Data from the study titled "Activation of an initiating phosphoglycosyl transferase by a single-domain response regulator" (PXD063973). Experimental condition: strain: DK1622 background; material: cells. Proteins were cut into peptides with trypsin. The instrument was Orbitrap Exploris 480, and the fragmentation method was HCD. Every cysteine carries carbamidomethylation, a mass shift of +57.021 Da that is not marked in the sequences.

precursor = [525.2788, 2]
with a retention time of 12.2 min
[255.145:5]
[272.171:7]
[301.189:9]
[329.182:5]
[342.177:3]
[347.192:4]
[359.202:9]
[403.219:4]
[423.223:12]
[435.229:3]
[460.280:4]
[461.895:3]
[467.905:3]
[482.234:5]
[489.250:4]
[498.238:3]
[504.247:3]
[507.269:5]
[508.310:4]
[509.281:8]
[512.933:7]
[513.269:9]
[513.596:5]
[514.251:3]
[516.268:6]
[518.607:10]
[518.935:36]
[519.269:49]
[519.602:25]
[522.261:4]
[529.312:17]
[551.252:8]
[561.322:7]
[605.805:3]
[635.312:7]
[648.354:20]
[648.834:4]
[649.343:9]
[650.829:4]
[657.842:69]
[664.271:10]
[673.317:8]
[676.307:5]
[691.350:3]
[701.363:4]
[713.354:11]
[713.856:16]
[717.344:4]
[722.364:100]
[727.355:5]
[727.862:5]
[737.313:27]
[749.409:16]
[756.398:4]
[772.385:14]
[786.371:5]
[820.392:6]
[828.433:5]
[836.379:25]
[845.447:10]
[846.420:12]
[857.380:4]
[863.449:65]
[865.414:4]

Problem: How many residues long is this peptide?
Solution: Its length is 10 residues.

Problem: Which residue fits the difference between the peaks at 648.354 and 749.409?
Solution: The spacing of 101.055 matches threonine (T), whose residue mass is 101.048.

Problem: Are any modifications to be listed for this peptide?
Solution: Modifications to report: none.

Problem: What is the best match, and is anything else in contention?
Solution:
  SVNTSTLEAK 99%

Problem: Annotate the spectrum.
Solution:
863.449,y_8+
648.354,y_6+
749.409,y_7+
423.223,y_8-H2O++
846.420,y_8-NH3+
845.447,y_8-H2O+
561.322,y_5+
516.268,prec-H2O++
329.182,y_3-H2O+
460.280,y_4+
403.219,int. TSTL
347.192,y_3+

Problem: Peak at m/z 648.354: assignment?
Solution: The annotation at m/z 648.354 is y_6+, which stands for the last 6 residues (STLEAK), charge 1+.

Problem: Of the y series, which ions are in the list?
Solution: y3, y4, y5, y6, y7 and y8.